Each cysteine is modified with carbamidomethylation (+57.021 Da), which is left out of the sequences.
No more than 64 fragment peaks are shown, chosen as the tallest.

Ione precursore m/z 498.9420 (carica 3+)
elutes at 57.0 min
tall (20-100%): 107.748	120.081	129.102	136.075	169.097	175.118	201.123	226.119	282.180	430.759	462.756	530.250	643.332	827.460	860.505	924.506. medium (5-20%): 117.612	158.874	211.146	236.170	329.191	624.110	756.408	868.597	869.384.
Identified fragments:
mz,ion
175.118,y1 +R
530.250,y4 +HAM[+15.9949]
643.332,y5 +I
756.408,y6 +L
827.460,y7 +A
924.506,y8 +P
462.756,y8^2+
329.191,y3-CH4SO
860.505,y8-CH4SO
430.759,y8-CH4SO^2+
226.119,b3-H2O
169.097,internal PA
282.180,internal IPA
Proposed peptides:
- GSVVDIPALIHAM[+15.9949]R (prob. 0.90)
Modified residues: oxidation on M13; Elemental formula: C65H111N19O19S; Precursor mass error: +1.2 ppm; Matched intensity: 60%; Cleavages seen: 6 of 13; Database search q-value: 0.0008; Species: Aspergillus brasiliensis

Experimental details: The sample is from Aspergillus brasiliensis CBS 101740. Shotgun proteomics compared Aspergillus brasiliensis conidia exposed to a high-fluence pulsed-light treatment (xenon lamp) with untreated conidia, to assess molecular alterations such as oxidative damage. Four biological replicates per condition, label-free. Sample details: strain: CBS 101740; material: conidia; treatment: pulsed light; dose: 1.24 J/cm2. Digestion was done with trypsin. The peptides were measured on Q Exactive HF.